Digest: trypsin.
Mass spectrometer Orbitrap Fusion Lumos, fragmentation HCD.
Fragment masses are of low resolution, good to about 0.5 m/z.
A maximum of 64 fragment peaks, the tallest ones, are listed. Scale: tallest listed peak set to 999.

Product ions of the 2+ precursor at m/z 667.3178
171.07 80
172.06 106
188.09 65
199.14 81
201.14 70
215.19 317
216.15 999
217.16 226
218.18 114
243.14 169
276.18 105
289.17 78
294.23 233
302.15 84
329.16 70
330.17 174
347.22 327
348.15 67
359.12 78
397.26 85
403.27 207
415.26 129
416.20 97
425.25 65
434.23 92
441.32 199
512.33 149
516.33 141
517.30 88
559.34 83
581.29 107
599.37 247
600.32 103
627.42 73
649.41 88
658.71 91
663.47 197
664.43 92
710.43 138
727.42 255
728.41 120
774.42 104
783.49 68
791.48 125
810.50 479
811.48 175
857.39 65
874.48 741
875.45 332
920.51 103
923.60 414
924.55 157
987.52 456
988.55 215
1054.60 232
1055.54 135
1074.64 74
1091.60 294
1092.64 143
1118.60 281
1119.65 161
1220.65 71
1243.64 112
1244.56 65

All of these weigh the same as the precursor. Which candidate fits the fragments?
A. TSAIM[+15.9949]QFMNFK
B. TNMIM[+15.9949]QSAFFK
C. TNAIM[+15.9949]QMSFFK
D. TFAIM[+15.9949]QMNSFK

B

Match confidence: near certain
Explained peaks: 294.23 (y2), 441.32 (y3), 512.33 (y4), 599.37 (y5), 727.42 (y6), 874.48 (y7), 987.52 (y8), 1118.60 (y9), 216.15 (b2), 347.22 (b3), 276.18 (y2-H2O), 710.43 (y6-NH3), 857.39 (y7-NH3), 199.14 (b2-NH3), 329.16 (b3-H2O), 330.17 (b3-NH3), 188.09 (a2), 600.32 (y5 isotope), 728.41 (y6 isotope), 875.45 (y7 isotope), 988.55 (y8 isotope), 1119.65 (y9 isotope)